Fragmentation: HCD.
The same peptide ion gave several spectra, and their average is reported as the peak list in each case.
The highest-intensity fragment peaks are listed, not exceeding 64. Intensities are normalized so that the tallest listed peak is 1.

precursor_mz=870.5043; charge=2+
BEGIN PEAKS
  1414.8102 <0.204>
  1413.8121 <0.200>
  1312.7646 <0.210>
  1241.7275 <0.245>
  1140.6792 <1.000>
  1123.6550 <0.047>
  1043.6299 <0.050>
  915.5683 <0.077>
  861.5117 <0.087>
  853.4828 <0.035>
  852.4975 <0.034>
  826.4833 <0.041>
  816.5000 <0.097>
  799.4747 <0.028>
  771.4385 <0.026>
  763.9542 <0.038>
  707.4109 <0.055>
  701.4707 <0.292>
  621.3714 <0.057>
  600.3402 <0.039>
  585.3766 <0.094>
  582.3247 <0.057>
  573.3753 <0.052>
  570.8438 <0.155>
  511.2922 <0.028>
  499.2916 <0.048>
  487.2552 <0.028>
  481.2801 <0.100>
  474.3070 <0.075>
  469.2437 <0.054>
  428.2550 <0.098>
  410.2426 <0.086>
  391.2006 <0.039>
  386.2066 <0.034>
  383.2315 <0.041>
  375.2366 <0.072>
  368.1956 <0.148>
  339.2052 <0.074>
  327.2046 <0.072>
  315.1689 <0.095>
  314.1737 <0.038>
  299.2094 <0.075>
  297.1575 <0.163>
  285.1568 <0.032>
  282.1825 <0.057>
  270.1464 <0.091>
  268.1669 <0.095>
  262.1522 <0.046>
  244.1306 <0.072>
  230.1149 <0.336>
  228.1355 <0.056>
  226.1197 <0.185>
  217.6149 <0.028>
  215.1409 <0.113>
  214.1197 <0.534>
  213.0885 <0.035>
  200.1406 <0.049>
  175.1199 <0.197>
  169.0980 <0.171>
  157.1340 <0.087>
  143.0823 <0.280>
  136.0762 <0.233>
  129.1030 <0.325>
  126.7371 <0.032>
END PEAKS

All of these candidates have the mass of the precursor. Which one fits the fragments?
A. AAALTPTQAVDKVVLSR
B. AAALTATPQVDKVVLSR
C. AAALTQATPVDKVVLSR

Answer: B, AAALTATPQVDKVVLSR.

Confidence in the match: very strong, 99%
Explained peaks: 143.08 b2+, 175.12 y1+, 200.14 int(QV-CO), 214.12 b3+, 215.14 int(LT), 226.12 int(PQ), 228.14 int(QV), 244.13 int(DK), 262.15 y2+, 270.15 int(ATP), 299.21 a4+, 327.20 b4+, 375.24 y3+, 410.24 b5-H2O+, 428.26 b5+, 474.31 y4+, 481.28 b6-H2O+, 499.29 b6+, 570.84 y10++, 573.38 y5+, 582.32 b7-H2O+, 600.34 b7+, 621.37 y11++, 701.47 y6+, 707.41 y13++, 763.95 y14++, 799.47 y15++, 816.50 y7+, 826.48 y16-NH3++, 861.51 prec-H2O++, 915.57 y8+, 1043.63 y9+, 1123.66 y10-NH3+, 1140.68 y10+, 1241.73 y11+, 1312.76 y12+, 1413.81 y13+, 1414.81 y13+ iso1